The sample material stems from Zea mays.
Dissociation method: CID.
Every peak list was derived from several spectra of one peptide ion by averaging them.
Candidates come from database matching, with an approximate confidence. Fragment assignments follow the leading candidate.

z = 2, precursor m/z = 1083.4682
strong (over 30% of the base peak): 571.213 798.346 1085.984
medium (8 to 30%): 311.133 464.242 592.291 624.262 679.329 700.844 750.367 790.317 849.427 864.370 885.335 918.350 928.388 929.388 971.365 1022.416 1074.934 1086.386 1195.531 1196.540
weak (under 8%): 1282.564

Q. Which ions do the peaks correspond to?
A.
* 464.24 = y_4
* 592.29 = y_6 +GA
* 679.33 = y_7 +S
* 750.37 = y_8 +A
* 849.43 = y_9 +V
* 1195.53 = y_13
* 1282.56 = y_14 +S
* 798.35 = y_17²⁺ +PDT
* 928.39 = y_19²⁺ +ME
* 311.13 = b_2 +FY
* 571.21 = b_4 +ME
* 971.37 = b_8
* 1086.39 = b_9 +D
* 1074.93 = precursor-NH3²⁺
* 1196.54 = y_13 isotope

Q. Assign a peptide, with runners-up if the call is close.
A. FYMEPDTSDSGSVASGATTSR
Posterior probability: 0.99

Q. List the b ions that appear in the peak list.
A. b2, b4, b8 and b9.

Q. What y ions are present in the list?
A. y4, y6, y7, y8, y9, y13, y14, y17 and y19.

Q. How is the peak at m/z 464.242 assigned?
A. The ion at m/z 464.242 is y_4, corresponding to the last 4 residues (TTSR), charge 1+.